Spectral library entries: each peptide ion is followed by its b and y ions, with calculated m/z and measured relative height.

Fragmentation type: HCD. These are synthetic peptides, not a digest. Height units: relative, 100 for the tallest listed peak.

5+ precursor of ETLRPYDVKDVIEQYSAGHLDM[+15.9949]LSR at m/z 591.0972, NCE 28
551.769=100 [y(10)^2+]
633.301=67 [y(11)^2+]
508.253=26 [y(9)^2+]
472.735=16 [y(8)^2+]
779.909=13 [b(13)^2+]
697.330=10 [y(12)^2+]
750.381=10 [y(6)]
658.846=9 [b(11)^2+]
444.224=9 [y(7)^2+]
637.297=8 [y(5)]
715.388=7 [b(12)^2+]
843.938=7 [b(14)^2+]
520.275=7 [b(13)^3+]
974.494=6 [b(8)]
761.851=6 [y(13)^2+]
422.536=5 [y(11)^3+]
522.270=4 [y(4)]
875.426=4 [b(7)]
609.312=4 [b(10)^2+]
500.283=3 [b(4)]
262.151=3 [y(2)]
887.440=2 [y(7)]
175.119=2 [y(1)]
693.018=2 [y(18)^3+]
231.098=1 [b(2)]
368.182=1 [y(10)^3+]
375.235=1 [y(3)]

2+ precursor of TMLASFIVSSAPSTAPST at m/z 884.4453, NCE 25
304.150=100 [y(3)]
660.320=48 [y(7)]
905.421=20 [y(10)]
375.187=18 [y(4)]
731.357=13 [y(8)]
863.470=11 [b(8)]
818.389=9 [y(9)]
764.401=6 [b(7)]
651.317=6 [b(6)]
1004.490=5 [y(11)]
207.098=4 [y(2)]
950.502=4 [b(9)]
233.095=3 [b(2)]

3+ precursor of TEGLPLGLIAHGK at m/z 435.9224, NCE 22
453.282=100 [y(9)^2+]
538.335=42 [y(11)^2+]
231.098=29 [b(2)]
695.420=25 [y(7)]
525.314=19 [y(5)]
412.230=15 [y(4)]
905.557=9 [y(9)]
401.203=9 [b(4)]
498.256=8 [b(5)]
288.119=8 [b(3)]
602.856=8 [y(12)^2+]
668.361=7 [b(7)]
348.214=6 [y(7)^2+]
263.161=5 [y(5)^2+]
341.193=5 [y(3)]
638.398=4 [y(6)]
781.445=4 [b(8)]
319.703=4 [y(6)^2+]
808.504=4 [y(8)]
204.134=3 [y(2)]
509.824=3 [y(10)^2+]
611.340=1 [b(6)]
404.756=1 [y(8)^2+]
147.113=1 [y(1)]
206.619=1 [y(4)^2+]

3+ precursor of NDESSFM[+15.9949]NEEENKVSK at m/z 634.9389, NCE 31
230.077=100 [b(2)]
234.145=99 [y(2)]
772.849=97 [y(13)^2+]
685.816=69 [y(11)^2+]
729.332=65 [y(12)^2+]
612.282=59 [y(10)^2+]
1076.522=52 [y(9)]
833.436=48 [y(7)]
333.213=39 [y(3)]
359.120=37 [b(3)]
147.113=34 [y(1)]
837.370=33 [y(14)^2+]
704.394=32 [y(6)]
575.351=26 [y(5)]
962.479=25 [y(8)]
538.765=25 [y(9)^2+]
894.883=19 [y(15)^2+]
1223.557=15 [y(10)]
461.308=15 [y(4)]
417.222=4 [y(7)^2+]
446.152=3 [b(4)]
288.179=3 [y(5)^2+]
481.743=3 [y(8)^2+]
1370.626=3 [y(11)]
680.252=2 [b(6)]
352.701=2 [y(6)^2+]

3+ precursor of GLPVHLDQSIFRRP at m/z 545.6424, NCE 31
634.847=100 [y(10)^2+]
732.907=97 [y(12)^2+]
566.317=38 [y(9)^2+]
684.381=38 [y(11)^2+]
452.262=25 [y(7)^2+]
509.775=15 [y(8)^2+]
171.113=8 [b(2)]
116.071=5 [y(1)]
268.166=4 [b(3)]
903.516=4 [y(7)]
272.172=1 [y(2)]
504.293=1 [b(5)]
1018.543=1 [y(8)]

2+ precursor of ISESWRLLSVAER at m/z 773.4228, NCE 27
608.844=100 [y(10)^2+]
175.119=87 [y(1)]
1371.727=77 [b(12)]
561.299=33 [y(5)]
787.467=28 [y(7)]
674.383=21 [y(6)]
759.378=20 [b(6)]
985.547=19 [b(8)]
1171.647=16 [b(10)]
1072.579=14 [b(9)]
673.365=13 [y(11)^2+]
716.881=13 [y(12)^2+]
375.199=11 [y(3)]

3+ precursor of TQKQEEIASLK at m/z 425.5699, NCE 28
418.266=100 [y(4)]
523.298=70 [y(9)^2+]
531.350=56 [y(5)]
147.113=38 [y(1)]
347.229=31 [y(3)]
230.114=25 [b(2)]
744.352=21 [b(6)]
660.393=19 [y(6)]
587.327=18 [y(10)^2+]
372.680=16 [b(6)^2+]
789.435=15 [y(7)]
917.494=14 [y(8)]
260.197=11 [y(2)]
486.267=10 [b(4)]
615.310=10 [b(5)]
266.179=8 [y(5)^2+]
429.222=5 [b(7)^2+]